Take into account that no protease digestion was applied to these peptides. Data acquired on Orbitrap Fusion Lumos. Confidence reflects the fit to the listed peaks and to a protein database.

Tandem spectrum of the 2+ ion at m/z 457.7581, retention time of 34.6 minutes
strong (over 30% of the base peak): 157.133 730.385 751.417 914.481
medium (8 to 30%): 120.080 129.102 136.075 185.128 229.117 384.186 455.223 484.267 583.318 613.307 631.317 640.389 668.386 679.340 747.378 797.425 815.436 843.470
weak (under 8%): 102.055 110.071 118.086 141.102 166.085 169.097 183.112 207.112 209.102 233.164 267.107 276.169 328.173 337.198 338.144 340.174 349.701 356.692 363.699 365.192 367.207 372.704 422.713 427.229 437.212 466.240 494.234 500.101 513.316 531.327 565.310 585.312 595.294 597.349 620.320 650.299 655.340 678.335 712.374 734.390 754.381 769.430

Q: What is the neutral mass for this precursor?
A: The calculation (m/z − 1.00728) × 2 returns 913.502 Da.

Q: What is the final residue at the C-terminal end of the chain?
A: It is valine (V).

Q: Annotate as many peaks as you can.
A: 102.055 (imm E), 110.071 (imm H), 118.086 (y1), 120.080 (imm F), 157.133 (a2), 185.128 (b2), 209.102 (int(AH)), 229.117 (y2-H2O), 267.107 (int(HE)), 276.169 (int(FK)), 337.198 (int(KAH)), 338.144 (int(AHE)), 356.692 (y6-H2O++), 384.186 (y3), 437.212 (y4-H2O), 455.223 (y4), 466.240 (int(KAHE)), 484.267 (int(FKAH)), 513.316 (b5-H2O), 531.327 (b5), 565.310 (y5-H2O), 583.318 (y5), 640.389 (a6), 668.386 (b6), 712.374 (y6-H2O), 730.385 (y6), 769.430 (a7), 797.425 (b7), 843.470 (y7)

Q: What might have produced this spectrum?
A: ALFKAHEV
Estimated confidence: 0.99